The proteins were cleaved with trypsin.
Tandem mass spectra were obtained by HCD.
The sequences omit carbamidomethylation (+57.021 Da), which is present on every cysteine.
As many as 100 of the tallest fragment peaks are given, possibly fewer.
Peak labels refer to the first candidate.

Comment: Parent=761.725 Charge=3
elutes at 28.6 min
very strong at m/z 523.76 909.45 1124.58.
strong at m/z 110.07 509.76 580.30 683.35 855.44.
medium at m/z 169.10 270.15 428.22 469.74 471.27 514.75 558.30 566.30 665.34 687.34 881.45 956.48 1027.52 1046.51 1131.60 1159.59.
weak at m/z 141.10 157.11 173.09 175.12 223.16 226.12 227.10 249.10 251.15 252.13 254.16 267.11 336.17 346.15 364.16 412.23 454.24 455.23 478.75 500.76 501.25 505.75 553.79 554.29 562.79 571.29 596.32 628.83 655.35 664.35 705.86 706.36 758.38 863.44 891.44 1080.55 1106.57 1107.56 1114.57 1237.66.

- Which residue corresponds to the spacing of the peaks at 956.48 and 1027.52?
  Measured gap 71.04 versus residue mass 71.04: a match to alanine (A).

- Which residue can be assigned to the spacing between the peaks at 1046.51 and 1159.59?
  The gap equals 113.08 and corresponds to leucine or isoleucine (L/I), which has a residue mass of 113.08.

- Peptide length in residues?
  22 residues long.

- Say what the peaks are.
  y1 +R 175.12
y4 +PAQ 471.27
y5 +S 558.30
y6 +E 687.34
y7 +A 758.38
y8 +P 855.44
y8^2+ 428.22
y9 +T 956.48
y9^2+ 478.75
y10 +A 1027.52
y11 +P 1124.58
y11^2+ 562.79
y12 +L 1237.66
b2 +RP 254.16
b4 +AS 412.23
b6 +PS 596.32
b7 +S 683.35
b9 +PE 909.45
b9^2+ 455.23
b10 +H 1046.51
b10^2+ 523.76
b11 +L 1159.59
b11^2+ 580.30
b12^2+ +P 628.83
b13^2+ +A 664.35
b17^2+ 863.44
y1-H2O 157.11
y4-NH3 454.24
y9-H2O^2+ 469.74
y10-NH3^2+ 505.75
y11-H2O 1106.57
y11-NH3 1107.56
y11-H2O^2+ 553.79
b7-H2O 665.34
b9-H2O 891.44
b10-H2O^2+ 514.75
b11-H2O^2+ 571.29
b14-H2O^2+ 705.86
b14-NH3^2+ 706.36
a7 655.35
a9 881.45
a11 1131.60
int. PA-CO 141.10
int. PA 169.10
int. AT 173.09
int. HL-CO 223.16
int. PE 227.10
int. EH-H2O 249.10
int. HL 251.15
int. PAT-H2O 252.13
int. EH 267.11
int. PAT 270.15
int. PEH-H2O 346.15
int. PEH 364.16
Imm-H 110.07
y11-H2O^2+ isotope 554.29

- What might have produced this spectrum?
  RPASPSSPEHLPATPAESPAQR (almost certain)

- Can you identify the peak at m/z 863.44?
  Ion b17^2+ is the peak at m/z 863.44: the first 17 residues (RPASPSSPEHLPATPAE), charge 2+.

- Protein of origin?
  Sin3 histone deacetylase corepressor complex component SDS3 (SUDS3, Q9H7L9), residues 231 to 252.

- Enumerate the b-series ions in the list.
  b2, b4, b6, b7, b9, b10, b11, b12, b13 and b17.